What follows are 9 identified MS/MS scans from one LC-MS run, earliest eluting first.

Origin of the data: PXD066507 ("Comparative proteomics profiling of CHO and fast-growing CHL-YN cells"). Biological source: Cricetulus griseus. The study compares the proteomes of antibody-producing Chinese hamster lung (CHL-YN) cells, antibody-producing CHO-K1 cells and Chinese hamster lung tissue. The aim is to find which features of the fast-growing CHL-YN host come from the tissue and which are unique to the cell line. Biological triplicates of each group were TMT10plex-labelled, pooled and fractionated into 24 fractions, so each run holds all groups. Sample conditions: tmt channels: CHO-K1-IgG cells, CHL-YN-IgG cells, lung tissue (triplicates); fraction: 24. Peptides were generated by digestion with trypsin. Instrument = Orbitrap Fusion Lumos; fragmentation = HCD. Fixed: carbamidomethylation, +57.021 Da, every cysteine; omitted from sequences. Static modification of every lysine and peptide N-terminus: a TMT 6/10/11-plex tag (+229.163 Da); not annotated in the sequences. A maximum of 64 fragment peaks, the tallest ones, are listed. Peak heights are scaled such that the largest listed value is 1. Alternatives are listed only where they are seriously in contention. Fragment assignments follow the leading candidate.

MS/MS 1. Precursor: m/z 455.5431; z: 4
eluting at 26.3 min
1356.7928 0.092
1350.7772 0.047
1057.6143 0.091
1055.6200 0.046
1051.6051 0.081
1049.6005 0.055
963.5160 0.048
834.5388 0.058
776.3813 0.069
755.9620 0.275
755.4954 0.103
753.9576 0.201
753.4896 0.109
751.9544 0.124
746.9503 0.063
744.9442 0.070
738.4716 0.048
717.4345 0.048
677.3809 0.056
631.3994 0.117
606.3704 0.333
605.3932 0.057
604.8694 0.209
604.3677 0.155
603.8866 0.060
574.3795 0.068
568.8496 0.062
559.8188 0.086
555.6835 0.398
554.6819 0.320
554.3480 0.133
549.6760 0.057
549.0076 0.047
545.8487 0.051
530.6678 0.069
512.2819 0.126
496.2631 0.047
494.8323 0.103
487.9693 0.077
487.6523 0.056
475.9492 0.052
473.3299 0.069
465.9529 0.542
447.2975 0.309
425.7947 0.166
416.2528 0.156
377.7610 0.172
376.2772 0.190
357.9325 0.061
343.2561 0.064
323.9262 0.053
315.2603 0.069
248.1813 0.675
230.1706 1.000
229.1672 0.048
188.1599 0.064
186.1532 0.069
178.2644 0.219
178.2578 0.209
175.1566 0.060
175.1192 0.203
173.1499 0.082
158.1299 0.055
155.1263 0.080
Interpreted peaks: cleaved tag = 230.17, y1 = 376.28, b3++ = 416.25, y7+++ = 487.65, y5++ = 494.83, y3 = 574.38, y4 = 631.40
Peptide: EKDKGPTK, 90%
Neutral mass: 1818.143 Da

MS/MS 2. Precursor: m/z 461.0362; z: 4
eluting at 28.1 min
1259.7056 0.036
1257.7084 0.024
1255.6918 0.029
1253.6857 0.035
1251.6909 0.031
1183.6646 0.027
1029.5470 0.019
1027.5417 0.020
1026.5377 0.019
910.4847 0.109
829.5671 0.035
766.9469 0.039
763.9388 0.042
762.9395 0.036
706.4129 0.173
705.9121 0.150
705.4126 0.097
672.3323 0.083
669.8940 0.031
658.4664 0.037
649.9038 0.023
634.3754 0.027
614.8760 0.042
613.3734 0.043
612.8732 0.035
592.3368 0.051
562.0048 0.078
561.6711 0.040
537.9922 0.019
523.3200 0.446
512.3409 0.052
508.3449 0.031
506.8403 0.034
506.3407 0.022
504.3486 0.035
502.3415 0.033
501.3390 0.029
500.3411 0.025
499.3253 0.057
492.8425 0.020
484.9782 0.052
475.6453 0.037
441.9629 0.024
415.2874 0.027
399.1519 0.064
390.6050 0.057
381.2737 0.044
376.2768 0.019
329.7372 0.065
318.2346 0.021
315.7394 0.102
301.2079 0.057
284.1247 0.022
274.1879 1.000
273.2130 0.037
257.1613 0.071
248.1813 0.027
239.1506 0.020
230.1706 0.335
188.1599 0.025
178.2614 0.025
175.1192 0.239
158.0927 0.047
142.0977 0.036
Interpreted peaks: y1-NH3 = 158.09, y1 = 175.12, cleaved tag = 230.17, y2-NH3 = 257.16, a1 = 273.21, y2 = 274.19, PGE internal = 284.12, b1 = 301.21, b2++ = 329.74, b5+++ = 390.61, PGED internal = 399.15, GK internal = 415.29, b7+++ = 441.96, b8+++ = 484.98, KPG internal = 512.34, b9+++ = 523.32, y9++ = 592.34, b2 = 658.47, y6 = 672.33, y9 = 1183.66
Peptide: AKPGKPGEDVR, 99%
Neutral mass: 1840.116 Da

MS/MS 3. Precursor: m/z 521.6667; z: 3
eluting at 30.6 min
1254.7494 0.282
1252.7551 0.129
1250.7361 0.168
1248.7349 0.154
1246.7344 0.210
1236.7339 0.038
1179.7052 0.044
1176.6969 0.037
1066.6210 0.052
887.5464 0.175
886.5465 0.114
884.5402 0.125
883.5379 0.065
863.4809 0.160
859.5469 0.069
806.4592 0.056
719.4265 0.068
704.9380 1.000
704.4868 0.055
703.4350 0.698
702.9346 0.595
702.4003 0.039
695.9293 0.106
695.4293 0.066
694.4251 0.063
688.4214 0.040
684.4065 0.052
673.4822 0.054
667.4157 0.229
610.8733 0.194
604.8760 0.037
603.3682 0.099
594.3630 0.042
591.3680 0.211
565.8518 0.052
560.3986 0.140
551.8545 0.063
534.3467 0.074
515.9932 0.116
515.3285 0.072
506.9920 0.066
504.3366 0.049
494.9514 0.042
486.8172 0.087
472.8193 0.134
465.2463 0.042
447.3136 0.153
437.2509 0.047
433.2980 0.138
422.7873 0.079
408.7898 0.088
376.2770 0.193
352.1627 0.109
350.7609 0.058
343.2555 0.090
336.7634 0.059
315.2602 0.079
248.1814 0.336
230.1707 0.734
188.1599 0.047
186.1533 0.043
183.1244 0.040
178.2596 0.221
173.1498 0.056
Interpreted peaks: cleaved tag = 230.17, a1 = 315.26, b1 = 343.26, b2++ = 350.76, y1 = 376.28, b4++ = 422.79, y2 = 433.30, b5++ = 486.82, b6++ = 515.33, p-NH3+++ = 515.99, y3 = 534.35, b7++ = 565.85, y4 = 591.37, b8++ = 594.36, y8++ = 610.87, y5-NH3 = 702.40, y5 = 719.43, y6 = 806.46, y7 = 863.48
Peptide: LKGSQGTGK, 99%
Neutral mass: 1561.978 Da

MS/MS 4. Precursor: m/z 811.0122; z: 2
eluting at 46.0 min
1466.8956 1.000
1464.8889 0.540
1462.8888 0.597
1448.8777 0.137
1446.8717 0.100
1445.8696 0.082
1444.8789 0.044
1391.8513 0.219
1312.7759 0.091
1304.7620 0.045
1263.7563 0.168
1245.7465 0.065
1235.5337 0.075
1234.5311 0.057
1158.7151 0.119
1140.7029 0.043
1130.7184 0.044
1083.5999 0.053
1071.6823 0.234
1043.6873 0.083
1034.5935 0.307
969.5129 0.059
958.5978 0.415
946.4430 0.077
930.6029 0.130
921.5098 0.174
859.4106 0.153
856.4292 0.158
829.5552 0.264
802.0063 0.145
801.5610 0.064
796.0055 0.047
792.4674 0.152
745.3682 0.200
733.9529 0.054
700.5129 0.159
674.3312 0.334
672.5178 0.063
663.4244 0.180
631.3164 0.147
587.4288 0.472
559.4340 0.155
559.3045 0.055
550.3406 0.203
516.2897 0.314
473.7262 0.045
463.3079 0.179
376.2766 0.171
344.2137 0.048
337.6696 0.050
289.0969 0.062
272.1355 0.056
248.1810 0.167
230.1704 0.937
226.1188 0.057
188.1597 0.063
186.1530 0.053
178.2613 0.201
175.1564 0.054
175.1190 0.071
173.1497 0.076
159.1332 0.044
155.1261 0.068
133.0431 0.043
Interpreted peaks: cleaved tag = 230.17, y1 = 376.28, y2 = 463.31, y3 = 550.34, a1 = 559.43, b1 = 587.43, y4 = 663.42, a2 = 672.52, b2 = 700.51, y5 = 792.47, a3 = 801.56, p-H2O++ = 802.01, b3 = 829.56, y6 = 921.51, a4 = 930.60, b4 = 958.60, y7 = 1034.59, a5 = 1043.69, b5 = 1071.68, a6 = 1130.72, b6-H2O = 1140.70, b6 = 1158.72, b7 = 1245.75
Peptide: KLEELSSK, 99%
Neutral mass: 1620.010 Da

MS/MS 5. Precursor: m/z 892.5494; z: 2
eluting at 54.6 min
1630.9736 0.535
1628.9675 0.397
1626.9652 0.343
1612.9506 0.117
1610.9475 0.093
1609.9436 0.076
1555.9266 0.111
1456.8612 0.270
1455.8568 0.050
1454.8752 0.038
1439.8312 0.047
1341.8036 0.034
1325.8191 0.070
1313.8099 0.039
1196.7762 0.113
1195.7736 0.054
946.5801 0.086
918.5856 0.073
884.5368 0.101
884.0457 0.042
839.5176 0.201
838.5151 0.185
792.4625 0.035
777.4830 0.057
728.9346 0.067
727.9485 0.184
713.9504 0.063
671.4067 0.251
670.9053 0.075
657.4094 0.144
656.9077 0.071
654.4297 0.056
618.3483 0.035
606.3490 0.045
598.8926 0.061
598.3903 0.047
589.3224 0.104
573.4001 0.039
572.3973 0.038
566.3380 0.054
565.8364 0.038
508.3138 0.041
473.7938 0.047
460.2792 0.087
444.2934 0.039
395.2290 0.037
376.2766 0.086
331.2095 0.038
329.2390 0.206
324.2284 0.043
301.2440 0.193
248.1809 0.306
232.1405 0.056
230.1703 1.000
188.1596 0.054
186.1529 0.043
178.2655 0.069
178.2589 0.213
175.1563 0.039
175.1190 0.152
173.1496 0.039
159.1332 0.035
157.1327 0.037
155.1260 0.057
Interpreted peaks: y1 = 175.12, cleaved tag = 230.17, y2 = 232.14, a1 = 301.24, PLL internal = 324.23, b1 = 329.24, y3 = 331.21, PSPL internal = 395.23, y4 = 444.29, b2 = 460.28, PSPLL internal = 508.31, b6++ = 565.84, b6++ 13C = 566.34, b3 = 589.32, y9++ = 598.39, y9++ 13C = 598.89, MEK internal = 618.35, y6 = 654.43, b8++ = 670.91, y8 = 838.52, a4 = 918.59, b4 = 946.58, y9 = 1195.77, y11 = 1455.86
Peptide: VMEKPSPLLVGR, 99%
Neutral mass: 1783.084 Da

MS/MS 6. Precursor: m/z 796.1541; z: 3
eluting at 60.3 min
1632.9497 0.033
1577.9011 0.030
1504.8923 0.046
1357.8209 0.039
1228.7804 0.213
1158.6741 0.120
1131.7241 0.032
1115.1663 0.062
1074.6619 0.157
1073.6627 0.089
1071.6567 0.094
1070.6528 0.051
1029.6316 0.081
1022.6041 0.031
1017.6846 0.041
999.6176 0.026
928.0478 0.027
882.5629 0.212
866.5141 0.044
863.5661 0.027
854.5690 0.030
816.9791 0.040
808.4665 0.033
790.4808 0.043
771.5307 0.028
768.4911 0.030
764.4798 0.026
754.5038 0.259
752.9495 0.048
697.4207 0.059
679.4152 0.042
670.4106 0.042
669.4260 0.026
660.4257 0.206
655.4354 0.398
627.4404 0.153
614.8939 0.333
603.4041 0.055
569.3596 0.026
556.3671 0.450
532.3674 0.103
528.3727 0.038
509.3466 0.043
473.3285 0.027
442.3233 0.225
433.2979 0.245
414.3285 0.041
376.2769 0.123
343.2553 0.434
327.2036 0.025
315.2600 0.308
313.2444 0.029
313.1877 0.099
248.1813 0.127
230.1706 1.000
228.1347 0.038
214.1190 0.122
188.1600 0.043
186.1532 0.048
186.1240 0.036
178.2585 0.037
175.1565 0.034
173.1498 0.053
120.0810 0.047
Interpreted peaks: imm(F) = 120.08, VN-CO internal = 186.12, VN internal = 214.12, VQ internal = 228.13, cleaved tag = 230.17, VNV internal = 313.19, a1 = 315.26, VVQ internal = 327.20, b1 = 343.26, y1 = 376.28, a2 = 414.33, y2 = 433.30, b2 = 442.32, y6++ = 509.35, a3 = 528.37, y3 = 532.37, b3 = 556.37, PNK internal = 569.36, y4 = 603.40, y8++ = 614.89, a4 = 627.44, b4 = 655.44, y5 = 660.43, y9-H2O++ = 670.41, y9++ = 679.42, PNKGA internal = 697.42, y10++ = 752.95, b5 = 754.50, p-NH3+++ = 790.48, y11-NH3++ = 808.47, y11++ = 816.98, a6 = 854.57, y12++ = 866.51, b6 = 882.56, b13++ = 928.05, y6 = 1017.68, y15++ = 1022.60, b7 = 1029.63, y7 = 1131.72, b8 = 1158.67, y8 = 1228.78, y9 = 1357.82, y10 = 1504.89, y11 = 1632.95
Peptide: IVNVVQFEPNKGAVGK, 99%
Neutral mass: 2385.440 Da

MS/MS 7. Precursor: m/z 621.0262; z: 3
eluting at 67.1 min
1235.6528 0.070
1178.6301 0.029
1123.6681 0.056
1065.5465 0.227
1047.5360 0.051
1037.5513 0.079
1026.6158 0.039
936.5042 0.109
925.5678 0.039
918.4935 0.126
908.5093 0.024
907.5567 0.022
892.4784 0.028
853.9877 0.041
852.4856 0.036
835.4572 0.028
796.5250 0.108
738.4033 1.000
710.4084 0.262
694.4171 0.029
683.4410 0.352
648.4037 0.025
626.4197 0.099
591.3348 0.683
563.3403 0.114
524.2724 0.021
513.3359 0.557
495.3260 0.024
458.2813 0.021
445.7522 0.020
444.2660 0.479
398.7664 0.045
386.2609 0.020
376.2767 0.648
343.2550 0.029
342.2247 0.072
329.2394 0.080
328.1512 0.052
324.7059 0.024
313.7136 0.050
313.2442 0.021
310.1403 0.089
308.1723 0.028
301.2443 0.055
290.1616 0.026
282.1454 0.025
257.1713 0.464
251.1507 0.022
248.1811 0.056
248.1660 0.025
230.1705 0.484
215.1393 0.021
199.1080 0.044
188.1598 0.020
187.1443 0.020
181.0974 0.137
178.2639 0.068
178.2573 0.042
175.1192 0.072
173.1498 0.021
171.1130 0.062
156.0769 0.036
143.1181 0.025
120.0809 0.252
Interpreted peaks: imm(F) = 120.08, IG-CO internal = 143.12, IG internal = 171.11, PT-H2O internal = 181.10, PT internal = 199.11, cleaved tag = 230.17, LH internal = 251.15, y2++ = 257.17, a1 = 301.24, GLH internal = 308.17, PTE-H2O internal = 310.14, y3++ = 313.71, PTE internal = 328.15, b1 = 329.24, y4++ = 342.22, y1 = 376.28, y5++ = 398.77, b2 = 444.27, y2-H2O = 495.33, y2 = 513.34, a3 = 563.34, b3 = 591.33, y3 = 626.42, y4 = 683.44, a4 = 710.41, b4 = 738.40, y5 = 796.53, b5 = 835.46, y6-H2O = 907.56, a6 = 908.51, b6-H2O = 918.49, y6 = 925.57, b6 = 936.50, y7 = 1026.62, a7 = 1037.55, b7-H2O = 1047.54, b7 = 1065.55, y8 = 1123.67, b8 = 1178.63, b9 = 1235.65
Peptide: VDFFPTEIGLHK, 99%
Neutral mass: 1860.057 Da

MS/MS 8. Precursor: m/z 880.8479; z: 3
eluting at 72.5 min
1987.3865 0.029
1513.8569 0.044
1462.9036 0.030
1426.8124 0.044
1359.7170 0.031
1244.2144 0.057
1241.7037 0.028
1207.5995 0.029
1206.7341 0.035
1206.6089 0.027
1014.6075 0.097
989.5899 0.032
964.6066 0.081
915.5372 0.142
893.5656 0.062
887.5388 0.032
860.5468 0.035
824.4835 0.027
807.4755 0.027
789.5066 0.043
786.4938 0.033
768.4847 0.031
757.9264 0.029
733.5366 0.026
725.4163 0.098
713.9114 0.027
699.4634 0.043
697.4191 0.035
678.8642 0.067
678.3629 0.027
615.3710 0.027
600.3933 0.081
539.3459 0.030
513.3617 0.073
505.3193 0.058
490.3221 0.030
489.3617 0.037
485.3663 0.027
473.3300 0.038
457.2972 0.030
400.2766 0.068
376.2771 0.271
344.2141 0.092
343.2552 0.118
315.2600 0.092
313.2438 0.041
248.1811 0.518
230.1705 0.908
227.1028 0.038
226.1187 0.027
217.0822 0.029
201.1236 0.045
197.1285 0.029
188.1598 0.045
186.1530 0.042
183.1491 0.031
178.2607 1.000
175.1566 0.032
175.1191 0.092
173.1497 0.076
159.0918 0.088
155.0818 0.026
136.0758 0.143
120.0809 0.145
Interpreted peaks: imm(Y) = 136.08, cleaved tag = 230.17, a1 = 315.26, b1 = 343.26, y1 = 376.28, b2 = 400.28, a3 = 485.37, b3 = 513.36, y5++ = 539.35, b4 = 600.39, b5 = 699.46, y8++ = 713.91, y2 = 733.54, b6-H2O = 768.48, b6 = 786.49, a7 = 887.54, y3 = 893.57, b7 = 915.54, y4 = 964.61, b8 = 1014.61, y6 = 1206.73, y8 = 1426.81, y9 = 1513.86
Peptide: IGLSVSEVISGYEIACKK, 99%
Neutral mass: 2639.522 Da

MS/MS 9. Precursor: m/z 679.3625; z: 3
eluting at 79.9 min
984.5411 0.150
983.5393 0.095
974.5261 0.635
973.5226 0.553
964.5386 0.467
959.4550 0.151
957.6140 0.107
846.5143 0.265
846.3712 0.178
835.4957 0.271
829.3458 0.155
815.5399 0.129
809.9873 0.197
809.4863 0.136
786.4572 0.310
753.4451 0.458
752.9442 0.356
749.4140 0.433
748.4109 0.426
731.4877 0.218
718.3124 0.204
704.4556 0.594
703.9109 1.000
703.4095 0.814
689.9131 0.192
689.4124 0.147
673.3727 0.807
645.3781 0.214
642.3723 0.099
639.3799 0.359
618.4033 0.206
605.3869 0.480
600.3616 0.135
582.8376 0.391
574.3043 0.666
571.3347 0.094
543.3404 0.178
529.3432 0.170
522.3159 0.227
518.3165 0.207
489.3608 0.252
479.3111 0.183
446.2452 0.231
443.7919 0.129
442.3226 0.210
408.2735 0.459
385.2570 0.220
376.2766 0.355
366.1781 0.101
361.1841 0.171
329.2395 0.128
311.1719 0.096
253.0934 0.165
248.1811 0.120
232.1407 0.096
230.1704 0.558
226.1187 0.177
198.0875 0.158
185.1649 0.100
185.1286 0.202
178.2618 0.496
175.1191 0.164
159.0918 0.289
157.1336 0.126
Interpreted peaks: y1 = 175.12, cleaved tag = 230.17, y2 = 232.14, b1 = 329.24, y3 = 361.18, b2 = 442.32, b3 = 605.39, b4 = 704.46, y6 = 718.31, y7-NH3 = 829.35, b5 = 835.50, y7 = 846.37, y8 = 959.46, b6 = 964.54
Peptide: VLYVMELLQNQDEGR, 99%
Neutral mass: 2035.066 Da